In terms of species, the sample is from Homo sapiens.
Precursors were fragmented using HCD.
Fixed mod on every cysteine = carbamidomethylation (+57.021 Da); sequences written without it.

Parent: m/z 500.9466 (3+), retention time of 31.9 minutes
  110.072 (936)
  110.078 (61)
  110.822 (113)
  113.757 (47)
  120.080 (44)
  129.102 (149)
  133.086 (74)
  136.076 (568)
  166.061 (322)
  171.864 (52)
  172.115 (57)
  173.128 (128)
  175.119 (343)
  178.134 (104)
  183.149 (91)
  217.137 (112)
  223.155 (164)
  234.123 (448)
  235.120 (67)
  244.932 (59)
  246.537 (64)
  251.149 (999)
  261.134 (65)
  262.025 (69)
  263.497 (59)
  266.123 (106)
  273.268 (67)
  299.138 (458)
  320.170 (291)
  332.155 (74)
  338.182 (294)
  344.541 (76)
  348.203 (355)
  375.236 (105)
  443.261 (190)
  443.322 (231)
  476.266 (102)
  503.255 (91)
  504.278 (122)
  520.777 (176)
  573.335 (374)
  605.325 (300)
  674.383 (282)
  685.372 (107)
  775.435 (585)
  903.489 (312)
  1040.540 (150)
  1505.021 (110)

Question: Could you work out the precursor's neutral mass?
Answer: From (m/z − 1.00728) × 3 we get 1499.818 Da.

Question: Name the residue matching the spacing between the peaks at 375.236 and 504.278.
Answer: With a residue mass of 129.043, glutamate (E) matches the gap of 129.042.

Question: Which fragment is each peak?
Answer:
y1 +R	175.119
y3 +LS	375.236
y4 +E	504.278
y5 +T	605.325
y7 +GI	775.435
y8 +Q	903.489
y9 +H	1040.540
y9++	520.777
b2 +LH	251.149
b3 +P	348.203
y12-H2O++	685.372
a2	223.155
internal HP	235.120
internal HQ	266.123
imm. H	110.072

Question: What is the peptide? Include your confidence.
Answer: LHPIHQGITELSR
Confidence: confident, 99%

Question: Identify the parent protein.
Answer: Kinetochore-associated protein DSN1 homolog (DSN1, Q9H410), residues 110 to 122.

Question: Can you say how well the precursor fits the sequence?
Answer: Against the calculated m/z of 500.9476, the error is -1.9 ppm.

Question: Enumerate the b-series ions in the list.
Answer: b2 and b3.

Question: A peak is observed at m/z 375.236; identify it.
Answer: The peak at m/z 375.236 belongs to y3, i.e. the last 3 residues (LSR), charge 1+.